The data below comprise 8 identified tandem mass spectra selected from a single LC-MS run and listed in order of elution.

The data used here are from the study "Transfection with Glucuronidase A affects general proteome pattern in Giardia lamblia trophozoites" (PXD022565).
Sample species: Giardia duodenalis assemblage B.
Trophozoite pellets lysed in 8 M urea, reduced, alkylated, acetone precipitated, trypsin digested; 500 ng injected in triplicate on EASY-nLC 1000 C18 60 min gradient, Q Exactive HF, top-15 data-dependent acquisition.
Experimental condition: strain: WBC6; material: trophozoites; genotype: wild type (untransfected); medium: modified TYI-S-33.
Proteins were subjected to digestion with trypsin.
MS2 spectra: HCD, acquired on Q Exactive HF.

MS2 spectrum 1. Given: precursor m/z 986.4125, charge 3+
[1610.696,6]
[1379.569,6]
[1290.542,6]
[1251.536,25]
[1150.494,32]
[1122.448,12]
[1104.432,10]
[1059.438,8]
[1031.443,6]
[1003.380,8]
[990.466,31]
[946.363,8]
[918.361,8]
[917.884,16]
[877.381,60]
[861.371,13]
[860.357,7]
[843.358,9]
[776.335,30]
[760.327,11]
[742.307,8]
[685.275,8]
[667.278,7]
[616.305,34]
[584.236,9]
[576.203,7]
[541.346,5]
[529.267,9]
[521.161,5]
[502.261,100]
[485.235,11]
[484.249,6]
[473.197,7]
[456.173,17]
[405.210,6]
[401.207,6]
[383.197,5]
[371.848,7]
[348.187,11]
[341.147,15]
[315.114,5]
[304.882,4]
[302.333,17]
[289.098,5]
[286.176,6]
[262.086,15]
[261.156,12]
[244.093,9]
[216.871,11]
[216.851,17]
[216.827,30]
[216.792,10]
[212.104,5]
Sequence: ALTDAGC(+57.02)ATC(+57.02)TPAGDDQTC(+57.02)LTC(+57.02)NPGSNK isolated at M+1
Certainty: high, 99%
Alternatives: n/a
Explained intensity: 69%; Bonds covered: 16 of 27; Neutral mass: 2956.216 Da (M+1 peak)
Peak identities: 502.261 = y5; 877.381 = y8; 616.305 = y6; 1150.494 = y10; 990.466 = y9; 776.335 = y7; 1251.536 = y11; 456.173 = int(PAGDD); 917.884 = y17(2+); 341.147 = int(PAGD); 262.086 = int(TC(+57.02)); 861.371 = b9; 1122.448 = b11; 261.156 = y2; 760.327 = b8; 485.235 = y5-NH3; 348.187 = y3; 843.358 = b9-H2O; 244.093 = int(DQ); 860.357 = y8-NH3; 484.249 = y5-H2O; 401.207 = b4; 1290.542 = b13; 405.210 = y4; 286.176 = b3; 289.098 = int(AGC(+57.02)); 212.104 = int(NP)

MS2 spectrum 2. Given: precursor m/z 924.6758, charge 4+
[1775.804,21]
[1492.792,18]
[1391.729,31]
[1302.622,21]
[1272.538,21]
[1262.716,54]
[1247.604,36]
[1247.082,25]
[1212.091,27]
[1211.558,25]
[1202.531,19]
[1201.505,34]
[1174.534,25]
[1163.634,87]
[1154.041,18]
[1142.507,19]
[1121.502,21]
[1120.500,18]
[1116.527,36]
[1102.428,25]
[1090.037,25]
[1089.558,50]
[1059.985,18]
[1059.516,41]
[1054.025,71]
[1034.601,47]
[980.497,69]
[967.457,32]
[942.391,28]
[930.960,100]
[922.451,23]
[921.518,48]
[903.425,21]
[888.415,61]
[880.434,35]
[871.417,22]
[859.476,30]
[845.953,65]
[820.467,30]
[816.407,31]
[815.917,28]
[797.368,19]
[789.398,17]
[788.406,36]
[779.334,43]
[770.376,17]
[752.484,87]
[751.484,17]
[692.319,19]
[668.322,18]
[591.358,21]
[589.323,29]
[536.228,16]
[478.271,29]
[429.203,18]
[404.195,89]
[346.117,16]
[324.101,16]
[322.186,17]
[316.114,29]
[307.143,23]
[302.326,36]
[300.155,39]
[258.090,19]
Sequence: DKYEGWYC(+57.02)VADEAFVTETNLKDGVDAQGKPC(+57.02)K isolated at M+2
Certainty: high, 99%
Alternatives: n/a
Explained intensity: 45%; Bonds covered: 20 of 31; Neutral mass: 3694.674 Da (M+2 peak)
Peak identities: 930.960 = y17(2+); 404.195 = y3; 1054.025 = y19(2+); 980.497 = y18(2+); 1089.558 = y20(2+); 779.334 = b6; 1059.516 = y10; 788.406 = y7; 880.434 = y16(2+); 1201.505 = b9; 589.323 = y5; 316.114 = int(ADE); 942.391 = b7; 815.917 = y15(2+); 1102.428 = b8; 1211.558 = y22(2+); 1247.082 = y23(2+); 1174.534 = y11; 922.451 = y17-NH3(2+); 307.143 = y2; 871.417 = y16-H2O(2+); 903.425 = y8; 1272.538 = b10; 1302.622 = y12; 258.090 = int(PC(+57.02)); 536.228 = b4; 324.101 = int(YC(+57.02))

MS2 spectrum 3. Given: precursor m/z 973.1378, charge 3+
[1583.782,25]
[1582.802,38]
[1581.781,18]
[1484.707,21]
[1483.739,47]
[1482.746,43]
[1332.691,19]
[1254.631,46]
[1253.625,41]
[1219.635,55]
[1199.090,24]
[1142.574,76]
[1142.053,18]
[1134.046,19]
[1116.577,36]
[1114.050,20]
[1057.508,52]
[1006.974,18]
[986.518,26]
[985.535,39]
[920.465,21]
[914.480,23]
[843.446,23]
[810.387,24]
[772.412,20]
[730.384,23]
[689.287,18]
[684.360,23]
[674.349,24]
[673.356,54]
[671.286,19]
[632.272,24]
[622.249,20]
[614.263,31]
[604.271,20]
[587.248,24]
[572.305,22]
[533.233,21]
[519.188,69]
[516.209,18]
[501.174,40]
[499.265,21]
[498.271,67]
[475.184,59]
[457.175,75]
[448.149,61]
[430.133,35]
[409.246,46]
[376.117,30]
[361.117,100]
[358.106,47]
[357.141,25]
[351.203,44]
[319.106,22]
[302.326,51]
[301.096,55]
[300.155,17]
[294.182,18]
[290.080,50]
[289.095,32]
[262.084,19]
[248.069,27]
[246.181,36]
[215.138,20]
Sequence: ASC(+57.02)EALGLTC(+57.02)N(+0.98)GVVTQHMAAAVTYYVK isolated at M+2
Certainty: fairly high, 85%
Alternatives: n/a
Explained intensity: 60%; Bonds covered: 19 of 26; Protein's organism: Giardia duodenalis; Neutral mass: 2916.392 Da (M+2 peak)
Peak identities: 361.117 = int(C(+57.02)EA); 1142.574 = y21(2+); 519.188 = b5; 448.149 = b4; 301.096 = b3-H2O; 673.356 = y5; 1057.508 = y19(2+); 290.080 = int(C(+57.02)E); 1483.739 = y13 13C; 409.246 = y3; 1254.631 = y11 13C; 1482.746 = y13; 1253.625 = y11; 501.174 = b5-H2O; 985.535 = y9; 246.181 = y2; 1116.577 = y10; 430.133 = b4-H2O; 614.263 = b6-H2O; 248.069 = int(SC(+57.02)); 632.272 = b6; 1199.090 = y22(2+); 843.446 = y7; 914.480 = y8; 319.106 = b3; 572.305 = y4; 772.412 = y6; 1114.050 = y20(2+); 215.138 = int(LT); 604.271 = a6; 1134.046 = y21-NH3(2+); 671.286 = b7-H2O; 262.084 = int(TC(+57.02)); 1006.974 = y18(2+); 689.287 = b7; 1581.781 = y14

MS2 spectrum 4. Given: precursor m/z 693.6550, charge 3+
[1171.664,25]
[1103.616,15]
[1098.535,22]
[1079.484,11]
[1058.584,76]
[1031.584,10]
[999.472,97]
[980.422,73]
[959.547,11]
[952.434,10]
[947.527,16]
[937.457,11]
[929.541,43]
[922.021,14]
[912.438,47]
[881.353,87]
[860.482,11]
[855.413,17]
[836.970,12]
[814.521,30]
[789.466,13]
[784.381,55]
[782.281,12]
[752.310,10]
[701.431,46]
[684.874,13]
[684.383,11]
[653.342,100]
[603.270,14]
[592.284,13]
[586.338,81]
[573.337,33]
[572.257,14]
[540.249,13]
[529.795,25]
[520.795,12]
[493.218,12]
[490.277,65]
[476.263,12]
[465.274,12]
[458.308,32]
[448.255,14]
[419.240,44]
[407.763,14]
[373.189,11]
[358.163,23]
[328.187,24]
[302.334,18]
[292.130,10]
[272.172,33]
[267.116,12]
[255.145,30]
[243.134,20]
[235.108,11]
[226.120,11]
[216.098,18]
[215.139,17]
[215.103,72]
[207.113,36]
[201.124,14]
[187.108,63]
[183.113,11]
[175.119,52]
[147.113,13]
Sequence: VPYMTC(+57.02)EVVSGAMYAFPR isolated at M+1
Certainty: high, 99%
Alternatives: n/a
Explained intensity: 51%; Bonds covered: 13 of 17; Neutral mass: 2077.943 Da (M+1 peak)
Peak identities: 653.342 = y5; 999.472 = y9; 881.353 = b7; 980.422 = b8; 490.277 = y4; 187.108 = int(VS); 784.381 = y6; 175.119 = y1; 912.438 = y8; 419.240 = y3; 207.113 = int(YA-CO); 272.172 = y2; 255.145 = y2-NH3; 328.187 = int(EVV); 1098.535 = y10; 216.098 = int(SGA); 855.413 = y7; 592.284 = b5; 782.281 = int(PYMTC(+57.02)E); 235.108 = int(YA); 1079.484 = b9; 752.310 = b6

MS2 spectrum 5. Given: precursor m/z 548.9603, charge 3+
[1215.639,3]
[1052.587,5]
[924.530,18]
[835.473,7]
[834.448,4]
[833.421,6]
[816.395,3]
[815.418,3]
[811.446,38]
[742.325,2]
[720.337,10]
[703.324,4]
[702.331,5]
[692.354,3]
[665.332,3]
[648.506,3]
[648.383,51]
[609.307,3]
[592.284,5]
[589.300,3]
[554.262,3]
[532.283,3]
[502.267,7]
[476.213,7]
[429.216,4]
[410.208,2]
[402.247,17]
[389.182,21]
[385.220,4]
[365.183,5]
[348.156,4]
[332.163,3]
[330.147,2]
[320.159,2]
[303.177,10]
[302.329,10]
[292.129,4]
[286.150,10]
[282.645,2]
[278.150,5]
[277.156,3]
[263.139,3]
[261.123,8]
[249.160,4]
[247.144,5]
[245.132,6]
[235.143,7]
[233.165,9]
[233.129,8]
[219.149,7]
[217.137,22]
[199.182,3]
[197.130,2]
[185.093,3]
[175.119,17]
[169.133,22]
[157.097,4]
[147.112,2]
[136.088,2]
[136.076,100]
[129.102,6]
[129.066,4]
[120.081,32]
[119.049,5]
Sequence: IMSPYQLYVFVQR isolated at M+1
Certainty: high, 99%
Alternatives: n/a
Explained intensity: 81%; Bonds covered: 10 of 12; Protein's organism: Giardia duodenalis; Neutral mass: 1643.859 Da (M+1 peak)
Peak identities: 136.076 = imm(Y); 648.383 = y5; 811.446 = y6; 120.081 = imm(F); 217.137 = a2; 389.182 = int(PYQ); 924.530 = y7; 402.247 = y3; 175.119 = y1; 286.150 = y2-NH3; 720.337 = b6; 303.177 = y2; 233.129 = int(PY-CO); 261.123 = int(PY); 502.267 = int(PYQL); 235.143 = int(YV-CO); 219.149 = int(VF-CO); 476.213 = int(SPYQ); 245.132 = b2; 833.421 = b7; 592.284 = b5; 1052.587 = y8; 702.331 = b6-H2O; 247.144 = int(VF); 249.160 = int(LY-CO); 348.156 = int(SPY); 385.220 = y3-NH3; 292.129 = int(YQ); 429.216 = b4; 157.097 = int(SP-CO); 332.163 = b3; 277.156 = int(LY); 816.395 = b7-NH3; 185.093 = int(SP); 532.283 = y4-NH3; 263.139 = int(YV); 815.418 = b7-H2O; 665.332 = int(PYQLY); 330.147 = int(SPY-H2O); 410.208 = int(YVF)

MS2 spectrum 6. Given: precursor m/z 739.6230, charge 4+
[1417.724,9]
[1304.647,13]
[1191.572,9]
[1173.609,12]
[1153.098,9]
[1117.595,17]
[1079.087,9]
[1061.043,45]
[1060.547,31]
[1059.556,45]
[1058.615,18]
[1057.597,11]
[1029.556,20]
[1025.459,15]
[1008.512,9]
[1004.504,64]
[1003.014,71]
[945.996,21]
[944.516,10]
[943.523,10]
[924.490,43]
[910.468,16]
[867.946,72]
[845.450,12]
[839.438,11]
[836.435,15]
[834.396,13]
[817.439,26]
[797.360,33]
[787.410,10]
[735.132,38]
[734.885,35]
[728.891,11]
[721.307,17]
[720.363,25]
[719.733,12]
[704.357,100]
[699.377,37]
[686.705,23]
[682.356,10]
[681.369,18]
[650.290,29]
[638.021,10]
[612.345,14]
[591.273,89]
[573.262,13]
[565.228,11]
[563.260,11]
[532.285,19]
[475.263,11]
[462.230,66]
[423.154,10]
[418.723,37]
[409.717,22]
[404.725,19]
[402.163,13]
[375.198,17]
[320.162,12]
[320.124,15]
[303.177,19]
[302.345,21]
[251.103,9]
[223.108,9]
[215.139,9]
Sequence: GVYSGDAAILC(+57.02)IGFRPVTEMILESAER isolated at M+1
Certainty: high, 99%
Alternatives: n/a
Explained intensity: 43%; Bonds covered: 12 of 26; Neutral mass: 2954.463 Da (M+1 peak)
Peak identities: 704.357 = y6; 591.273 = y5; 867.946 = y15(2+); 462.230 = y4; 1004.504 = y17(2+); 1061.043 = y18(2+); 924.490 = y16(2+); 817.439 = y7; 1117.595 = y19(2+); 375.198 = y3; 721.307 = b8; 834.396 = b9; 573.262 = y5-H2O; 320.162 = b3; 1173.609 = b22-H2O(2+); 423.154 = int(YSGD); 1153.098 = y20(2+); 251.103 = int(YS); 223.108 = y4-NH3(2+)

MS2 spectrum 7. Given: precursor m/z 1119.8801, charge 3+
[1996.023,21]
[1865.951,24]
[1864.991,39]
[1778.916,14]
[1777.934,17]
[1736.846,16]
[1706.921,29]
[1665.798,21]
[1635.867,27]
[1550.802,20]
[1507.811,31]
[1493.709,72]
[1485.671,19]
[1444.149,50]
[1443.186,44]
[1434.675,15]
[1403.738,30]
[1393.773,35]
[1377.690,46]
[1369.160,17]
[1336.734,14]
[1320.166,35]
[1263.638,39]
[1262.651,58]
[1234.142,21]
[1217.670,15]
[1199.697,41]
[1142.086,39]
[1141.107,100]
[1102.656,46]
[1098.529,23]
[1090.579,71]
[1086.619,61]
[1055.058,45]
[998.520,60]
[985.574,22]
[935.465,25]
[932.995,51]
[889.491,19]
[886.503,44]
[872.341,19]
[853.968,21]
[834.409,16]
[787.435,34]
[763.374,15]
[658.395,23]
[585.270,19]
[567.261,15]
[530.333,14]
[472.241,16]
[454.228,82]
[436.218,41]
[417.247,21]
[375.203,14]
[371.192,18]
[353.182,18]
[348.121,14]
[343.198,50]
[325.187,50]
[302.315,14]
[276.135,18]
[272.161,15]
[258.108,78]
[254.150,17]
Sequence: EAGLTMDDGWTALMSAAQNGHLTVVEQLLER isolated at M+1
Certainty: high, 99%
Alternatives: n/a
Explained intensity: 72%; Bonds covered: 26 of 30; Protein's organism: Giardia duodenalis; Neutral mass: 3356.618 Da (M+1 peak)
Peak identities: 1141.107 = y21(2+); 454.228 = b5-H2O; 258.108 = b3; 1493.709 = y27(2+); 1090.579 = y20(2+); 1086.619 = y9; 998.520 = y18(2+); 1262.651 = y23(2+); 932.995 = y17(2+); 343.198 = a4; 1377.690 = y25(2+); 1055.058 = y19(2+); 1443.186 = y26(2+); 886.503 = y7; 1199.697 = y10; 1864.991 = y17; 1320.166 = y24(2+); 1393.773 = y12; 787.435 = y6; 1507.811 = y13; 1706.921 = y15; 1635.867 = y14; 658.395 = y5; 985.574 = y8; 1234.142 = y22(2+); 853.968 = y15(2+); 417.247 = y3; 1996.023 = y18; 889.491 = y16(2+); 585.270 = b6-H2O; 872.341 = b9-H2O; 353.182 = b4-H2O; 371.192 = b4; 1777.934 = y16; 1369.160 = y25-NH3(2+); 254.150 = int(GLT-H2O); 472.241 = b5; 272.161 = int(GLT); 1434.675 = y26-NH3(2+); 348.121 = int(TMD); 530.333 = y4; 1336.734 = y11

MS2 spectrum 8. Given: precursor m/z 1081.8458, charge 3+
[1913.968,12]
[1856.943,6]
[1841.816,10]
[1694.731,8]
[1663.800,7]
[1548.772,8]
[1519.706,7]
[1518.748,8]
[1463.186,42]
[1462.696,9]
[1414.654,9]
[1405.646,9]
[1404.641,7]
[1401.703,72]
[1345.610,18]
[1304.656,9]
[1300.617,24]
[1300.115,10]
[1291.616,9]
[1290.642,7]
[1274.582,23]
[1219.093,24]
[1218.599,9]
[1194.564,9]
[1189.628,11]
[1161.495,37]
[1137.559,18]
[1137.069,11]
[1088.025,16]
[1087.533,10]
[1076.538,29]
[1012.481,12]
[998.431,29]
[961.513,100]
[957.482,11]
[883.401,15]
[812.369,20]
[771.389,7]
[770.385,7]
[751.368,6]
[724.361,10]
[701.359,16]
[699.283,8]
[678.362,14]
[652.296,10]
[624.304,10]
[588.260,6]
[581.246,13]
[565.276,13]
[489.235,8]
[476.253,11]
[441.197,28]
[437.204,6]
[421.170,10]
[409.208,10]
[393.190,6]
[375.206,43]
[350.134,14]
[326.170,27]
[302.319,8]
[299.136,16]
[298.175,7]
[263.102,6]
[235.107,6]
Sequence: DHGFQNIADYIASFDFPDIDPSVITASMR isolated at M+1
Certainty: high, 99%
Alternatives: n/a
Explained intensity: 56%; Bonds covered: 17 of 28; Neutral mass: 3242.516 Da (M+1 peak)
Peak identities: 961.513 = y9; 1401.703 = y13; 1161.495 = b10; 1076.538 = y10; 998.431 = b9; 441.197 = int(PDID); 326.170 = int(PDI); 1274.582 = b11; 812.369 = b7; 1345.610 = b12; 701.359 = y13(2+); 883.401 = b8; 678.362 = y6; 350.134 = int(ADY); 565.276 = y5; 581.246 = b10(2+); 1189.628 = y11; 421.170 = int(ASFD); 1841.816 = b16; 1414.654 = b13-H2O; 1304.656 = y12; 1548.772 = y14; 699.283 = b6; 1694.731 = b15; 1663.800 = y15; 263.102 = int(FD); 393.190 = y3; 235.107 = int(SF)